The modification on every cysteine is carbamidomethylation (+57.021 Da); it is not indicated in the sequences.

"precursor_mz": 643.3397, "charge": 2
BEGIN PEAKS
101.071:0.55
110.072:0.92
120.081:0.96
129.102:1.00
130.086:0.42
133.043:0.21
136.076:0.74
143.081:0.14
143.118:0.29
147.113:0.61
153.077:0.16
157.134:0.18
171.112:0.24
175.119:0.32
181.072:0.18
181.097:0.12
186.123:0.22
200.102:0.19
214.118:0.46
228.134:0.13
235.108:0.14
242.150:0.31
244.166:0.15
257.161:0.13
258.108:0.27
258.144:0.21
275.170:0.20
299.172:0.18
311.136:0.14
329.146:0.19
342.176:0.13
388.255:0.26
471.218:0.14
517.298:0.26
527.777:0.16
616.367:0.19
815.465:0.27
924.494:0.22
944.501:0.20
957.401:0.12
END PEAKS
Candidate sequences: {"(carb)-GIQEAQVELQK": "99%"}
Formula: C54H92N16O20; Calculated mass: 1284.6674 Da; Precursor error: -2.0 ppm; Cleavages seen: 8 of 10; Measured neutral mass: 1284.665 Da
Labelled peaks: 101.07 imm Q, 129.10 y1-H2O, 130.09 y1-NH3, 147.11 y1, 186.12 a2, 214.12 b2, 257.16 y2-H2O, 258.14 y2-NH3, 275.17 y2, 299.17 AQV internal, 311.14 QEA-H2O internal, 329.15 QEA internal, 342.18 b3, 388.26 y3, 471.22 b4, 517.30 y4, 527.78 y9-H2O^2, 616.37 y5, 815.47 y7, 944.50 y8

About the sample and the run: Origin (species): Homo sapiens. Enzyme: trypsin. Which fragmentation method? HCD.